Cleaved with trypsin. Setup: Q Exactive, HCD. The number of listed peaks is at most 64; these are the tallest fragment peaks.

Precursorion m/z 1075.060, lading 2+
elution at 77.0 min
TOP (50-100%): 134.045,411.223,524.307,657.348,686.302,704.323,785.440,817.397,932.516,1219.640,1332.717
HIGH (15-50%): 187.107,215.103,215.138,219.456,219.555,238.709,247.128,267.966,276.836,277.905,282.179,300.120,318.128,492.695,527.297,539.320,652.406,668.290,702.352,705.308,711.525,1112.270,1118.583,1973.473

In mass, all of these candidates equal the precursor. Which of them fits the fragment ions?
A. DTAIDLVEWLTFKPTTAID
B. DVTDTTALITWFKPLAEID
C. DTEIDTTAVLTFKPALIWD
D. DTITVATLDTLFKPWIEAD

Answer: B
b and y ion matches: 2 for A, 11 for B, 1 for C and 3 for D.

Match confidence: confident, 99%
Fragment matches: y1 (134.045), a2 (187.107), b2 (215.103), IT internal (215.138), y2 (247.128), TDT-H2O internal (300.120), TDT internal (318.128), PLAE internal (411.223), PLAEI internal (524.307), y6 (657.348), b7-H2O (686.302), b7 (704.323), y7 (785.440), b8 (817.397), y8 (932.516), y9 (1118.583), y10 (1219.640), y11 (1332.717)